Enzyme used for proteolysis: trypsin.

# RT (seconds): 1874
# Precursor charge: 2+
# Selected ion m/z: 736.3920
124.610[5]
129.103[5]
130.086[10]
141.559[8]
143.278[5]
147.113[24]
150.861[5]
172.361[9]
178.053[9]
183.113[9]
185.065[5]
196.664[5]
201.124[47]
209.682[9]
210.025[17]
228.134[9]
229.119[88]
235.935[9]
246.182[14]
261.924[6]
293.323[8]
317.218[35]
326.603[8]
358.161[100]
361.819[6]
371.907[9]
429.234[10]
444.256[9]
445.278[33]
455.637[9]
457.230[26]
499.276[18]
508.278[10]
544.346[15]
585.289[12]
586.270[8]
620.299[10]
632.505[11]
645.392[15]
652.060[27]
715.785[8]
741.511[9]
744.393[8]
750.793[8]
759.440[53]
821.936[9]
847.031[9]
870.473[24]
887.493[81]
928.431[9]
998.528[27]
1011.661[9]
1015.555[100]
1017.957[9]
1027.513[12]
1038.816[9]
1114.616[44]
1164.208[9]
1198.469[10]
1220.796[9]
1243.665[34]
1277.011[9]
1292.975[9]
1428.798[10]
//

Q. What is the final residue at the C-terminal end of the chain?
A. Lysine, written K.

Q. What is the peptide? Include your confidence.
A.
1. VEEVQQNTVQAVK (99%)

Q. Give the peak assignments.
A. y1+ 147.11, y2+ 246.18, y3+ 317.22, y4+ 445.28, y5+ 544.35, y6+ 645.39, y7+ 759.44, y8+ 887.49, y8++ 444.26, y9+ 1015.56, y9++ 508.28, y10+ 1114.62, y11+ 1243.67, b2+ 229.12, b3+ 358.16, b4+ 457.23, b5+ 585.29, b8+ 928.43, b9+ 1027.51, y1-H2O+ 129.10, y1-NH3+ 130.09, y8-NH3+ 870.47, y9-NH3+ 998.53, y9-H2O++ 499.28, a2+ 201.12, a4+ 429.23, int VQ 228.13

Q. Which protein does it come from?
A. Conserved domain protein (cbdbA1024, A0A916KMN4), residues 260 to 272.

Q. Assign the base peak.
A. Identity of m/z 1015.555: y9+ - the last 9 residues (QQNTVQAVK), charge 1+.